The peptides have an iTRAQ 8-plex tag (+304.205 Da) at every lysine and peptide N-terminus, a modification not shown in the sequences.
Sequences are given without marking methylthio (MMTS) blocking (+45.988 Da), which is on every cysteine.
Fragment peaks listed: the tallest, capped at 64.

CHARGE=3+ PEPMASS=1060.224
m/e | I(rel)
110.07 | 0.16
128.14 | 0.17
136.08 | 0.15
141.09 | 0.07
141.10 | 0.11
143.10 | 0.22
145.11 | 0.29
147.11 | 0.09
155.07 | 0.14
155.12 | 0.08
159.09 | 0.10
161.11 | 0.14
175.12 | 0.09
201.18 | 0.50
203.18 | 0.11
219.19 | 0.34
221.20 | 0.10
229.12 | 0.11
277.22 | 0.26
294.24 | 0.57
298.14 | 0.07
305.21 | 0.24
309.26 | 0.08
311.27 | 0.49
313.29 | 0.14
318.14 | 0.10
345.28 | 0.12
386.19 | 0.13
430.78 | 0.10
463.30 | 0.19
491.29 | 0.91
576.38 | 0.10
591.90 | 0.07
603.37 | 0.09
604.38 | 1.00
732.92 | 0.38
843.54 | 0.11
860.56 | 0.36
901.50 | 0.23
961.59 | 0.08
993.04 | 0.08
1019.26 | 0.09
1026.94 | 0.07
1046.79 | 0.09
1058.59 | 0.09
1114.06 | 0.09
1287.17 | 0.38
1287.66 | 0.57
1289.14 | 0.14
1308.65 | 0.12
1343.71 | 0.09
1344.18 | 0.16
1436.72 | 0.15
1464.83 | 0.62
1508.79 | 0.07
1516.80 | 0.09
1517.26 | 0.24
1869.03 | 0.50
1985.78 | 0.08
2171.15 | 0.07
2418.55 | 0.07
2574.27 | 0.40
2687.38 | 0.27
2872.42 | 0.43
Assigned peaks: {"immonium Y": 136.08, "immonium W": 159.09, "y1": 175.12, "internal PAE": 298.14, "cleaved tag": 305.21, "internal PYG": 318.14, "y5^2+": 430.78, "a1": 463.30, "b1": 491.29, "a2": 576.38, "b2": 604.38, "y10^2+": 732.92, "y5-17": 843.54, "y5": 860.56, "b5": 901.50, "y6": 961.59, "y20^2+": 1287.17, "b8": 1308.65, "y21^2+": 1343.71, "y10": 1464.83, "y14": 1869.03}
Peptide call: WLPAEYEDGFSLPYGWTPGVKR with an M+2 precursor
Probability: 0.90
Modifications: only the fixed ones; Explained intensity: 43%; Protein's organism: Homo sapiens; Observed mass: 3177.650 Da (M+2 peak); Residues whose order the peaks leave open: P3-E5, Y6-D8, G9-L12, P13-W16, P18-K21

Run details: Sample from Homo sapiens. The sample: material: wound scraping; clinical group: neuropathic diabetic foot ulcer. Proteolytic enzyme: trypsin. Data acquired on Q Exactive. Note that fragments of known charge are reported as if singly charged.